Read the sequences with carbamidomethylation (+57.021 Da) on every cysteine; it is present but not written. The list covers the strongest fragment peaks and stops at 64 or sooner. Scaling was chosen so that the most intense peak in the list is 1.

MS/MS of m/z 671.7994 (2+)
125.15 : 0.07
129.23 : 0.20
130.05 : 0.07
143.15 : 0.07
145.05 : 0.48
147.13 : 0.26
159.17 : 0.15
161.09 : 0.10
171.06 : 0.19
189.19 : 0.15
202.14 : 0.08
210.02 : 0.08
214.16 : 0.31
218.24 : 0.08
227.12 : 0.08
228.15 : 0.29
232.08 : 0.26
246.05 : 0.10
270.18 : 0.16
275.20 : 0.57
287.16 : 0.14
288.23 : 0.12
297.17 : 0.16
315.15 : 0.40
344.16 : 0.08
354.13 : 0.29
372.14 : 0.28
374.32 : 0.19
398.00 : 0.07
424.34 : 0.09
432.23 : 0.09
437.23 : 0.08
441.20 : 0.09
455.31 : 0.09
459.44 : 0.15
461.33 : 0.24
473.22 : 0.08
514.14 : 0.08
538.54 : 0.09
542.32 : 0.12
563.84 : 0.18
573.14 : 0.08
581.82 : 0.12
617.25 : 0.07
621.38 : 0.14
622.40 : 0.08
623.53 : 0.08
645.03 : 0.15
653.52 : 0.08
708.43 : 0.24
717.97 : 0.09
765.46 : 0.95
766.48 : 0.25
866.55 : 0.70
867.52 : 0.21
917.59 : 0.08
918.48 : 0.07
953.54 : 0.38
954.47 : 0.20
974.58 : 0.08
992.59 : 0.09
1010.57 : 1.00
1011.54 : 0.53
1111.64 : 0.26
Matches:
- SGSTGSTGSCSVGAK, 99%
PTMs: only the fixed ones | Chemical formula: C50H87N17O24S | Intensity explained: 64% | Protein: Serine/threonine-protein kinase tousled-like 1 (TLK1, Q9UKI8) | Protein positions: 72-86 | Protein's organism: Homo sapiens | Observed mass: 1341.584 Da | Cleavage: one end was not made by the enzyme | Order not fixed by the main ion series: S1-G2
Ions assigned: 147.13 [y1] | 218.24 [y2] | 275.20 [y3] | 374.32 [y4] | 461.33 [y5] | 621.38 [y6] | 708.43 [y7] | 765.46 [y8] | 866.55 [y9] | 953.54 [y10] | 1010.57 [y11] | 1111.64 [y12] | 145.05 [b2] | 232.08 [b3] | 129.23 [y1-18] | 214.16 [b3-18] | 315.15 [b4-18] | 372.14 [b5-18] | 617.25 [b8-18] | 766.48 [y8 iso1] | 867.52 [y9 iso1] | 954.47 [y10 iso1] | 1011.54 [y11 iso1]

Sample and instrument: This one is from Homo sapiens. Sample conditions: strain: HEK293T; material: cells; treatment: tandem affinity purification with SFB-TLK1 bait; extract: streptavidin and S-protein affinity purified complexes. Enzyme: trypsin. Instrument: Orbitrap Fusion Lumos. Fragment tolerance: 0.5 m/z.